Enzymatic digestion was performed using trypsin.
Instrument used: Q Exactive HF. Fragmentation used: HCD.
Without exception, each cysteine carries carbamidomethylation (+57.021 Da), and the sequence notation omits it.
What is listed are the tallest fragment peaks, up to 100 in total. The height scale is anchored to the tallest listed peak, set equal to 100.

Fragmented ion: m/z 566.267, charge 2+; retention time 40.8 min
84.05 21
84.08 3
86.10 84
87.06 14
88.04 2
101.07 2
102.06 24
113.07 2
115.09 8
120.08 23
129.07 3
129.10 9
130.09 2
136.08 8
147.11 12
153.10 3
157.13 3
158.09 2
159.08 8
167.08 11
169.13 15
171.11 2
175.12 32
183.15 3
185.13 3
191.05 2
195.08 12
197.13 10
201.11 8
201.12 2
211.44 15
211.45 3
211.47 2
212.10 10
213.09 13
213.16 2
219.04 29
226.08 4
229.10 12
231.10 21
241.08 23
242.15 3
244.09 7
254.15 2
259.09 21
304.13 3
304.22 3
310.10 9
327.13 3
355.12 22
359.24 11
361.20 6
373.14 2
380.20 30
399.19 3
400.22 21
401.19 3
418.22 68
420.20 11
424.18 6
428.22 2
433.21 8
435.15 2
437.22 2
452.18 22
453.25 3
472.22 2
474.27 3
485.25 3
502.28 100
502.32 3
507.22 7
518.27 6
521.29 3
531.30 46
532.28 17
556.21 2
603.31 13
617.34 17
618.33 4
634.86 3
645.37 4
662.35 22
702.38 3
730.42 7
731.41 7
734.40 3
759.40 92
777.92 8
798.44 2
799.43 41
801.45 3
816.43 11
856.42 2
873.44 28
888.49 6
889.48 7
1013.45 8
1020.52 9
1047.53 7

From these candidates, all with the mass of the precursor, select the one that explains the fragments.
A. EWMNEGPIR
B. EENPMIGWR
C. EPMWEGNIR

Result: B, EENPMIGWR. Matches (b and y ions) = 1 for A, 11 for B and 1 for C.

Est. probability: 99%
Peak identities:
759.40	y6+
86.10	imm L/I
418.22	y3+
531.30	y4+
175.12	y1+
380.20	y6++
873.44	y7+
102.06	a1+
241.08	b2-H2O+
355.12	b3-H2O+
662.35	y5+
452.18	b4-H2O+
84.05	imm E-H2O
259.09	b2+
231.10	a2+
87.06	imm N
229.10	internal PM
212.10	internal NP
201.11	internal PM-CO
244.09	internal EN
361.20	y2+
226.08	internal EN-H2O
401.19	y3-NH3+
171.11	internal IG
437.22	y7++
373.14	b3+
856.42	y7-NH3+
158.09	y1-NH3+